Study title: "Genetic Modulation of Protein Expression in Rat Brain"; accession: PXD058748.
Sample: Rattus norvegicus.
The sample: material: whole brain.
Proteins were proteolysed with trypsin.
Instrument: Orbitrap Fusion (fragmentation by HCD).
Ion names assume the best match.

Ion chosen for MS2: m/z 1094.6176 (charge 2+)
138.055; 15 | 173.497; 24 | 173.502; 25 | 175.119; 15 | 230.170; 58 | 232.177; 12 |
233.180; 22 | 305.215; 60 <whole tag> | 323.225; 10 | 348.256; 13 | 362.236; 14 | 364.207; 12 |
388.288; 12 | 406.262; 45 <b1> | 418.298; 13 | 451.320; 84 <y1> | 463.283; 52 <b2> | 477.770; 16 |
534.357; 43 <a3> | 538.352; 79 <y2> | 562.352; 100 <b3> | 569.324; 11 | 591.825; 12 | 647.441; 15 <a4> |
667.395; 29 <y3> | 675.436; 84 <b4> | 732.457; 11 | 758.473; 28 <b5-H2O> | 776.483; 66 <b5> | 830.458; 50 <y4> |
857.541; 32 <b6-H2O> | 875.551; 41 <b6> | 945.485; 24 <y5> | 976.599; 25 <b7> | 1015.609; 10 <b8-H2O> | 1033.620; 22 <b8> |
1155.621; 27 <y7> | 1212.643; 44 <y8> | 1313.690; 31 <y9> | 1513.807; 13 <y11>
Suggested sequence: [+304.2071]-TGVLTVTGPLDYESK[+304.2071]
Confidence: 0.99
Other possibilities: none close
Calculated mass: 2187.2284 Da; Precursor mass error: -3.5 ppm; Explained intensity: 77%; Backbone bonds with an ion: 13 of 14; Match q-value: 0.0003